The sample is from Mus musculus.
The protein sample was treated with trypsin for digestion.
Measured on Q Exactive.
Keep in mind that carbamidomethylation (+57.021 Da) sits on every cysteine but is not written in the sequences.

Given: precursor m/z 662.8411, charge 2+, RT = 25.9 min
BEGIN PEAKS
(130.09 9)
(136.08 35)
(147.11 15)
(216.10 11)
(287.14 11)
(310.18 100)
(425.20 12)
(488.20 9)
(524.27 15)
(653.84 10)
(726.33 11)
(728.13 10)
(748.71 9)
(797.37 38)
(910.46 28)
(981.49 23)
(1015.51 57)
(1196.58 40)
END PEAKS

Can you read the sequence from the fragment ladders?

Precursor: m/z 662.8411; charge: 2+; neutral mass: 1323.668 Da.

Starting from water plus a proton (19.018), the y series reads from the C-terminus:
y1 147.11: +128.09 = K
y2 310.18: +163.07 = Y
y3 425.20: +115.02 = D
y4 524.27: +99.07 = V
y6 726.33: +202.06 = a gap consistent with A + M, or D + S
y7 797.37: +71.04 = A
y8 910.46: +113.09 = L/I
y9 981.49: +71.03 = A
y11 1196.58: +215.09 = a gap consistent with N + T, or Q + S
MH+ minus the last y ion: 128.09 = K

What the steps support is K(215.09 Da)ALA(202.06 Da)VDYK; they leave the rest open. L is written for L/I.

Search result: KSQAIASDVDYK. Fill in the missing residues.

The gap of 215.09 is SQ, calculated 215.091.
The gap of 202.06 is SD, calculated 202.059.
Total: 1323.667 Da calculated, 1323.668 Da from the precursor.

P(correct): 99%
Assignments: y1 = 147.11; y2 = 310.18; y3 = 425.20; y4 = 524.27; y6 = 726.33; y7 = 797.37; y8 = 910.46; y9 = 981.49; y11 = 1196.58; b10 = 1015.51; y1-NH3 = 130.09; parent-H2O++ = 653.84; int. SQ = 216.10; int. SQA = 287.14; Y immonium = 136.08